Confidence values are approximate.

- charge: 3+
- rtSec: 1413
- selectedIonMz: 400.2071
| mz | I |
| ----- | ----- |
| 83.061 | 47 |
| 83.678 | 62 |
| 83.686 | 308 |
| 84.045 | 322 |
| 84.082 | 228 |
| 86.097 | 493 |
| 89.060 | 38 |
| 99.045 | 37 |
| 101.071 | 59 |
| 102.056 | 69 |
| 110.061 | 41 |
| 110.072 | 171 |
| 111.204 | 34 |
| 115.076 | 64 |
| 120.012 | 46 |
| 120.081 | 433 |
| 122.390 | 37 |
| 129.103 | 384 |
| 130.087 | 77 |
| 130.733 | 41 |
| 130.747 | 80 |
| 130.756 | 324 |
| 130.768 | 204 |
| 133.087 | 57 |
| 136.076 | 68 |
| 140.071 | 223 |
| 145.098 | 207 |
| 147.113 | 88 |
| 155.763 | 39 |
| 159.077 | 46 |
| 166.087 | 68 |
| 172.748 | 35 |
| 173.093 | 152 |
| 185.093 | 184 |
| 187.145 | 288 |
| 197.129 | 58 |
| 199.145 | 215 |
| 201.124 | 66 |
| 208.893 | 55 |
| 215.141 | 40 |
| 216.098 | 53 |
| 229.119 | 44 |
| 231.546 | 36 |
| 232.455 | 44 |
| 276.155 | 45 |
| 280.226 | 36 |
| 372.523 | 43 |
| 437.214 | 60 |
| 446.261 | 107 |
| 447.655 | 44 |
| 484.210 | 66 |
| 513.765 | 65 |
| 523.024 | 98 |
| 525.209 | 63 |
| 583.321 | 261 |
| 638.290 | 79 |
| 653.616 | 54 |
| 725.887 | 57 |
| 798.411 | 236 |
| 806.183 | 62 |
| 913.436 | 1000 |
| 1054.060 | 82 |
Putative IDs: {"ATIDSQHGIEK": "99%"}
Modifications: none
Elemental formula: C50H83N15O19
Error: +0.4 ppm
Bonds covered: 7 of 10
Neutral mass: 1197.599 Da
Stretches of unproven order: A1-T2, S5-Q6, G8-I9
Ions assigned:
84.045: immonium E-H2O
84.082: immonium K-NH3
86.097: immonium L/I
101.071: immonium Q
102.056: immonium E
110.072: immonium H
129.103: y1-H2O
130.087: y1-NH3
145.098: a2
147.113: y1
173.093: b2
276.155: y2
437.214: int(HGIE)
446.261: y4
513.765: y9++
583.321: y5
798.411: y7
913.436: y8

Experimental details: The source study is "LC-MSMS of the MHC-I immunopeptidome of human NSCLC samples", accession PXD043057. In terms of species, the sample is from Homo sapiens. Conditions of this sample: material: lung tumor tissue; clinical group: non-small cell lung carcinoma; extract: MHC class I immunoprecipitation (W6/32), eluted peptides. Protease digestion: not performed. Recorded on orbitrap.